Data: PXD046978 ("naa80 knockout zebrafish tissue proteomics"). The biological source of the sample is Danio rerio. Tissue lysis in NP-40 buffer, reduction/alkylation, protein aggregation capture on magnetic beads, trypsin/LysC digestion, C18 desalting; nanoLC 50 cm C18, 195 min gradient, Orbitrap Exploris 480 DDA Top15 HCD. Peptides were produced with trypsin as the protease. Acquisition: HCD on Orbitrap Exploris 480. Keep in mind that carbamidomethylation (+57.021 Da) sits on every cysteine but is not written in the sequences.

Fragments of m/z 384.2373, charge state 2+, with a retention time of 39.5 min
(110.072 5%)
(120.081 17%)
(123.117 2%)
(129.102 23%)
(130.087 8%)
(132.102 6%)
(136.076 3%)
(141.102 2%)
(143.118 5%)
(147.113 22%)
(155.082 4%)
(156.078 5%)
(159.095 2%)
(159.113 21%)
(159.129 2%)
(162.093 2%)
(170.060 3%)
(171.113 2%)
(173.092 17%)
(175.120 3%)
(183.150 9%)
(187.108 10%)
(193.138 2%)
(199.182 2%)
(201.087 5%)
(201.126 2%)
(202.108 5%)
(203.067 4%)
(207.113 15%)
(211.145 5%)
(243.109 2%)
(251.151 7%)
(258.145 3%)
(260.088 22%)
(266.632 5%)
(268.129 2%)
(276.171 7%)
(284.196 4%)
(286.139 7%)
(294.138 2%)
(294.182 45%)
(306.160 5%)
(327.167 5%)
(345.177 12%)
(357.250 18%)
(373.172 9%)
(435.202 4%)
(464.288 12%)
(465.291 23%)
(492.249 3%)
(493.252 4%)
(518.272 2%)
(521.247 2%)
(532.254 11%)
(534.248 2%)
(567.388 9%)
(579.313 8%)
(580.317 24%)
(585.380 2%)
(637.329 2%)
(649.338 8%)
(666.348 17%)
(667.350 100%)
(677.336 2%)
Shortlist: unknown
Neutral mass: 766.460 Da